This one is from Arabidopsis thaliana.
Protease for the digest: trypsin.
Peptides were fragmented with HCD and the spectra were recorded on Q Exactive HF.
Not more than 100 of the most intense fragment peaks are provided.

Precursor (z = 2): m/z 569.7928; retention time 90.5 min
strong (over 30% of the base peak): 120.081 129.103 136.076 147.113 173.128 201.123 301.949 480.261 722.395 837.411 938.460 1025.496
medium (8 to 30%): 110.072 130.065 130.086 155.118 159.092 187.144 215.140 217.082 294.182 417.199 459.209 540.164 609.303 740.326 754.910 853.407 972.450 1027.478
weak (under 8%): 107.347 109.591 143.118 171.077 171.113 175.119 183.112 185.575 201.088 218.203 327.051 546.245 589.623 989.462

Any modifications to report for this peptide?
Modifications to report: none.

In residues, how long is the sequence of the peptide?
A total of 9 residues.

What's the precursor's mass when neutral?
Result 1137.571 Da; calc: (m/z − 1.00728) × 2.

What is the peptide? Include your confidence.
LSTDLEWFK, probability 99%

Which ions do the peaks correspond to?
147.113 (y1), 294.182 (y2), 480.261 (y3), 609.303 (y4), 722.395 (y5), 837.411 (y6), 938.460 (y7), 1025.496 (y8), 201.123 (b2), 417.199 (b4), 129.103 (y1-H2O), 130.086 (y1-NH3), 183.112 (b2-H2O), 173.128 (a2), 217.082 (int(TD)), 459.209 (int(TDLE)), 120.081 (F immonium), 159.092 (W immonium)

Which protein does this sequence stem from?
Heme oxygenase 1, chloroplastic (HO1, O48782), residues 156 to 164; it is shared, with other genes numbering 1.